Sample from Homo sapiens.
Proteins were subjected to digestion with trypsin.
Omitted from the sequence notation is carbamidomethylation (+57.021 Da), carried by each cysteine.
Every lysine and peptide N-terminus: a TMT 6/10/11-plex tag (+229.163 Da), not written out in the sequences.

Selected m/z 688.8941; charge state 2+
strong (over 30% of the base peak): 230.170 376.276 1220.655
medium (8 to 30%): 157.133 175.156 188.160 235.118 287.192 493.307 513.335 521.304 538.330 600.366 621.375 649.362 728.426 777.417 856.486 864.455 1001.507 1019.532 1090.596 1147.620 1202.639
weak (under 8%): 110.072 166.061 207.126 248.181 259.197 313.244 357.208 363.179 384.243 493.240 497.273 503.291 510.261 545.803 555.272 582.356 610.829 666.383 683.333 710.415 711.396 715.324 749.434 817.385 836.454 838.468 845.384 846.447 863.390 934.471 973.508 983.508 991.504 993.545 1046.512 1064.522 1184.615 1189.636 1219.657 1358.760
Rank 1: GPHQQSHK
Match confidence: high
Mods: only the fixed ones
Chemical formula: C54[13C]8H99N17[15N]2O16
Calculated monoisotopic mass: 1375.7726 Da
Share of listed intensity explained: 61%
Cleavages seen: 7 of 7
Organism: Homo sapiens
Precursor neutral mass: 1375.774 Da
Termini: one end was not made by the enzyme
Residues the ladder does not order: none
Fragment matches: 376.276 (y1), 513.335 (y2), 600.366 (y3), 728.426 (y4), 856.486 (y5), 993.545 (y6), 497.273 (y6²⁺), 1090.596 (y7), 545.803 (y7²⁺), 287.192 (b1), 384.243 (b2), 521.304 (b3), 649.362 (b4), 777.417 (b5), 864.455 (b6), 1001.507 (b7), 582.356 (y3-H2O), 710.415 (y4-H2O), 711.396 (y4-NH3), 838.468 (y5-H2O), 503.291 (b3-H2O), 846.447 (b6-H2O), 983.508 (b7-H2O), 259.197 (a1), 493.307 (a3), 836.454 (a6), 207.126 (PH-CO internal), 235.118 (PH internal), 363.179 (PHQ internal), 715.324 (PHQQSH internal), 110.072 (imm H), 230.170 (whole tag)